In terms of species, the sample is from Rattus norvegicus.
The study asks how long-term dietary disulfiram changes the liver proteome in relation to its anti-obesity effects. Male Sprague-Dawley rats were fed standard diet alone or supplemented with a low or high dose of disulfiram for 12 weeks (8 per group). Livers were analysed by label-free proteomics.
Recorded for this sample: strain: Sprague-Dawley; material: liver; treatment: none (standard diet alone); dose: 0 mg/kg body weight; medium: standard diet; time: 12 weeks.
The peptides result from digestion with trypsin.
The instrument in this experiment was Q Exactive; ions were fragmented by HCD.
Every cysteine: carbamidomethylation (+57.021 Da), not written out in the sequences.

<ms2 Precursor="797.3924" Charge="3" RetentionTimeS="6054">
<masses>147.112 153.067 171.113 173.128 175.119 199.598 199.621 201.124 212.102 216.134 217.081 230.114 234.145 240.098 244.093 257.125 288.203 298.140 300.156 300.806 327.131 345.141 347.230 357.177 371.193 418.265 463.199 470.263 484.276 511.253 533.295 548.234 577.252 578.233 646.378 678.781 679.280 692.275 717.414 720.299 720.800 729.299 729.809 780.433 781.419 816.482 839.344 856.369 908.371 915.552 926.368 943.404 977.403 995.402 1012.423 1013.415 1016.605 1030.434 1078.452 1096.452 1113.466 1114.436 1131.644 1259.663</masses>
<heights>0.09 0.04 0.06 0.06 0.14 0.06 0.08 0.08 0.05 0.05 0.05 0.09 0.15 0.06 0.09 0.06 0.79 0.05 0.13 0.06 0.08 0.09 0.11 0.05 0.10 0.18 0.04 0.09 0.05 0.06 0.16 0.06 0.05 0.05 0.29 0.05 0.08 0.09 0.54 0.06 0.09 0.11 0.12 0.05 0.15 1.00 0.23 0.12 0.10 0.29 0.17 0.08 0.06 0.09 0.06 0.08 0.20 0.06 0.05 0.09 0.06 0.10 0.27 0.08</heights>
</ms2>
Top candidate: QQNSHGGFSSTQDTVVALDALSK, 99%
Formula: C100H160N30O38
Monoisotopic mass: 2389.1510 Da
Explained intensity: 65%
Backbone bonds with an ion: 14 of 22
Observed mass: 2389.155 Da
Residues whose order the peaks leave open: N3-F8, T11-D13
Fragment ions:
m/z 147.11: y1
m/z 171.11: int VA
m/z 201.12: y4-17^2
m/z 212.10: int TQ-18
m/z 216.13: y2-18
m/z 217.08: int DT
m/z 230.11: int TQ
m/z 234.15: y2
m/z 240.10: b2-17
m/z 244.09: int QD
m/z 257.13: b2
m/z 300.16: int ALD
m/z 327.13: int TQD-18
m/z 345.14: int TQD
m/z 347.23: y3
m/z 371.19: int ALDA
m/z 418.27: y4
m/z 463.20: b9-18^2
m/z 533.30: y5
m/z 577.25: b5-18
m/z 578.23: b5-17
m/z 646.38: y6
m/z 678.78: b13-18^2
m/z 679.28: b13-17^2
m/z 692.28: b7-17
m/z 717.41: y7
m/z 729.30: b14-18^2
m/z 816.48: y8
m/z 839.34: b8-17
m/z 856.37: b8
m/z 915.55: y9
m/z 926.37: b9-17
m/z 943.40: b9
m/z 1012.42: b10-18
m/z 1013.42: b10-17
m/z 1016.61: y10
m/z 1030.43: b10
m/z 1113.47: b11-18